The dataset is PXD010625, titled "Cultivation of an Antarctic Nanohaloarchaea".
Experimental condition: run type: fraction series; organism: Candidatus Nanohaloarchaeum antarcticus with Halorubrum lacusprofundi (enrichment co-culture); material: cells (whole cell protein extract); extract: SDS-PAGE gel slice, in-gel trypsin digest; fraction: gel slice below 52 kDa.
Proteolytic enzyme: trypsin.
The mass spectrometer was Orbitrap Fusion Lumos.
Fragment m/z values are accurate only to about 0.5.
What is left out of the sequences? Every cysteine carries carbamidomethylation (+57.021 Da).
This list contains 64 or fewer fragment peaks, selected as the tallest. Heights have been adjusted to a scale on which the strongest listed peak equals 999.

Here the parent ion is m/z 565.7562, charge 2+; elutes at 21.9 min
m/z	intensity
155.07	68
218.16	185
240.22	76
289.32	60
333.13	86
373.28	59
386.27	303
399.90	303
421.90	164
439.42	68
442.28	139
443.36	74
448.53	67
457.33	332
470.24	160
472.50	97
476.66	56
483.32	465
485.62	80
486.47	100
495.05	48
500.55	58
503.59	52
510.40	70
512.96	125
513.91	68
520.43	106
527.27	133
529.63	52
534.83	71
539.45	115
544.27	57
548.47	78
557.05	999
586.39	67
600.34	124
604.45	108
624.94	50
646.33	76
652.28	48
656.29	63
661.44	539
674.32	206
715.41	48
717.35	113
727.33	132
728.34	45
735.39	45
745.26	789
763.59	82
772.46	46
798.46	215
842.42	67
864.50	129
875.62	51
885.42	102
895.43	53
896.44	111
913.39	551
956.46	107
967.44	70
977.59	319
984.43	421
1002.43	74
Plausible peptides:
1. CGDHGFAPAAK 99%
Formula: C48H71N15O15S; Mass error: +0.3 ppm; Explained intensity: 67%; Cleavages seen: 7 of 10; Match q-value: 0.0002; Residues whose order the peaks leave open: C1-D3
Ions assigned:
557.05 → p-H2O++
745.26 → b7+
913.39 → b9+ or y9+
661.44 → y7+
984.43 → b10+
457.33 → y5+
399.90 → y8++
386.27 → y4+
798.46 → y8+
674.32 → b6+
218.16 → y2+ or b2+
421.90 → b8++
470.24 → b4+
442.28 → a4+
527.27 → b5+
727.33 → b7-H2O+
717.35 → a7+
896.44 → y9-NH3+
604.45 → y6+
956.46 → a10+
885.42 → a9+
333.13 → b3+
646.33 → a6+
586.39 → y6-H2O+
842.42 → b8+
656.29 → b6-H2O+
289.32 → y3+
728.34 → b7-H2O+ iso1